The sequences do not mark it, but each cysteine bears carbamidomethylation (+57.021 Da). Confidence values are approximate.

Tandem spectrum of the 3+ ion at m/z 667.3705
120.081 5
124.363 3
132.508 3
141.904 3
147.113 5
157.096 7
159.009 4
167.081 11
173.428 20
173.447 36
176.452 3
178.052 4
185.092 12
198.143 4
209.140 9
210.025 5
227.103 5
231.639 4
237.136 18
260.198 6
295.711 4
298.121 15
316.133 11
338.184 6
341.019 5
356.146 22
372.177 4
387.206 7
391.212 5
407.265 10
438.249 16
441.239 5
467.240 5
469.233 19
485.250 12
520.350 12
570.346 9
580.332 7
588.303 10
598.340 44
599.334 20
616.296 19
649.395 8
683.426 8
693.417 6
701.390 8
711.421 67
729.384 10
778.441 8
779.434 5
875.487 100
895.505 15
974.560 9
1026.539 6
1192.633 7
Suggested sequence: HVTFLLPSMVPEELFLK
Confidence: confident
Modified residues: none
Chemical formula: C96H150N20O24S
Calculated monoisotopic mass: 1999.0853 Da
Bonds covered: 15 of 16
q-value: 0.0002
Species: Mus musculus
Order not shown by the fragments: H1-V2
Peak labels:
147.113 → y1
260.198 → y2
407.265 → y3
520.350 → y4
649.395 → y5
778.441 → y6
875.487 → y7
438.249 → y7^2
974.560 → y8
1192.633 → y10
237.136 → b2
338.184 → b3
485.250 → b4
598.340 → b5
711.421 → b6
895.505 → b8
1026.539 → b9
588.303 → y10-NH3^2
467.240 → b4-H2O
580.332 → b5-H2O
693.417 → b6-H2O
209.140 → a2
570.346 → a5
683.426 → a6
157.096 → internal-PS-CO
167.081 → internal-PS-H2O
185.092 → internal-PS
227.103 → internal-PE
298.121 → internal-PSM-H2O
316.133 → internal-PSM
356.146 → internal-PEE
372.177 → internal-EEL
469.233 → internal-PEEL
616.296 → internal-PEELF
729.384 → internal-PEELFL
120.081 → F immonium

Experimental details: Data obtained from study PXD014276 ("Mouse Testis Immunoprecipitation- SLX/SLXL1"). Organism of origin: Mus musculus. Experimental condition: material: testis lysate; treatment: SLX/SLXL1 antibody immunoprecipitation. Digestion enzyme: trypsin. Note that fragmentation was by HCD.